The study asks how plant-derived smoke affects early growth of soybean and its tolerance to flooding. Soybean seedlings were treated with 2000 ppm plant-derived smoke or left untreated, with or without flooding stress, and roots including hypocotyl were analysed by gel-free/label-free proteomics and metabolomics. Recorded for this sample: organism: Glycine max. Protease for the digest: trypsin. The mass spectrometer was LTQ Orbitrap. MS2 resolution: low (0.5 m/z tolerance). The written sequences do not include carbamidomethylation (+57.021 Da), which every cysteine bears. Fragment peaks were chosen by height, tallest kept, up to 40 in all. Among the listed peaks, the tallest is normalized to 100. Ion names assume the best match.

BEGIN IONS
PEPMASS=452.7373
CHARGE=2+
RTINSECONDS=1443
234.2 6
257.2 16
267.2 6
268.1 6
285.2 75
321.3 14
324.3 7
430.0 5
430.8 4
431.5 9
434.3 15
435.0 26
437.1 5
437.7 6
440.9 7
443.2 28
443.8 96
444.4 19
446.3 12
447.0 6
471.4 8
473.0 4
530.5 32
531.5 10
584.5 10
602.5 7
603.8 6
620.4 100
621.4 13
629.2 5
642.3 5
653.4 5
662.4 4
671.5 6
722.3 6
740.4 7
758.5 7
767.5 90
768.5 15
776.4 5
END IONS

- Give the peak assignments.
  234.2 is y(2) +SK, 321.3 is y(3) +S, 434.3 is y(4) +I, 620.4 is y(5) +W, 767.5 is y(6) +F, 285.2 is b(2) +HF, 471.4 is b(3) +W, 584.5 is b(4) +I, 671.5 is b(5) +S, 758.5 is b(6) +S, 602.5 is y(5)-H2O, 267.2 is b(2)-H2O, 653.4 is b(5)-H2O, 740.4 is b(6)-H2O, 257.2 is a(2), 443.8 is precursor-H2O^2, 621.4 is y(5) isotope, 768.5 is y(6) isotope

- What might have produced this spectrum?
  HFWISSK
Confidence: confident
Lower-ranked matches: none

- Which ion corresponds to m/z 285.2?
  mz=285.2; ion=b(2); description=the first 2 residues (HF), charge 1+

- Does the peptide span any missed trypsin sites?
  No.

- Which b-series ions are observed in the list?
  b2, b3, b4, b5 and b6.

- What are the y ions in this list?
  y2, y3, y4, y5 and y6.